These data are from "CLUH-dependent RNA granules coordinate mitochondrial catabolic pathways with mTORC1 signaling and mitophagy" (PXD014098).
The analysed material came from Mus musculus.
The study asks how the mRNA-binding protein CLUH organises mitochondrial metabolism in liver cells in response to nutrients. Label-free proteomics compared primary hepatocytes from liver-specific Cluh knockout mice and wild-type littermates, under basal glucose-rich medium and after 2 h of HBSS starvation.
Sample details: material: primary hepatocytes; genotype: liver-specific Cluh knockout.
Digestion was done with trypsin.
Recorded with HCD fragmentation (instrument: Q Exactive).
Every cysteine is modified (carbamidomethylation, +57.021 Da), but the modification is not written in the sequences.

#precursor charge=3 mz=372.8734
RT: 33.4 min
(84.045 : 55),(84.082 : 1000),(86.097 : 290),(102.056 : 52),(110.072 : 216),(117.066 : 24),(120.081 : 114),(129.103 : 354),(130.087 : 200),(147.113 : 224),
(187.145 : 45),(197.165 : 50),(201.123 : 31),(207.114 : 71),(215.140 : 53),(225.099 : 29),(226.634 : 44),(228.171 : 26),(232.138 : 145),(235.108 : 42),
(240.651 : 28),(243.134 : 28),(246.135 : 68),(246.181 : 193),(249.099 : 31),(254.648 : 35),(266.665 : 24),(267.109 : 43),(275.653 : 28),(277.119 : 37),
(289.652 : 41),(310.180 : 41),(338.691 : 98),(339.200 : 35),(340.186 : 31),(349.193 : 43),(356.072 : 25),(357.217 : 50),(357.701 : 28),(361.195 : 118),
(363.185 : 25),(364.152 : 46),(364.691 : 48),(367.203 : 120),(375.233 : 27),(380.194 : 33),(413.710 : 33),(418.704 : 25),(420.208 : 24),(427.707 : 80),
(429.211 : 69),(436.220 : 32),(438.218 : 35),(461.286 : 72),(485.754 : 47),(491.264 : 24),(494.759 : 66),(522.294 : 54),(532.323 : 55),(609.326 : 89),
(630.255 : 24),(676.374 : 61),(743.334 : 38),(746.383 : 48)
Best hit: KIEHSFEVK (99%)
Molecular formula: C51H81N13O15; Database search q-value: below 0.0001; Observed mass: 1115.598 Da; Order taken from the database: F6-E7
Peak labels:
imm E-H2O: 84.045
imm K-NH3: 84.082
imm L/I: 86.097
imm E: 102.056
imm H: 110.072
imm F: 120.081
y1-H2O: 129.103
y1-NH3: 130.087
y1: 147.113
int(SF-CO): 207.114
int(IE-CO): 215.140
int(HS): 225.099
y2-H2O: 228.171
int(SF): 235.108
int(IE): 243.134
b4-NH3^2: 246.135
y2: 246.181
int(EH-H2O): 249.099
b4^2: 254.648
int(EH): 267.109
int(FE): 277.119
b5-NH3^2: 289.652
y3-H2O: 357.217
b6-NH3^2: 363.185
int(SFE): 364.152
y6-H2O^2: 364.691
precursor-NH3^3: 367.203
int(IEH): 380.194
b7-NH3^2: 427.707
y7-H2O^2: 429.211
b7^2: 436.220
y7^2: 438.218
b8^2: 485.754
b4-NH3: 491.264
y8^2: 494.759
y4: 522.294
y5: 609.326
y6: 746.383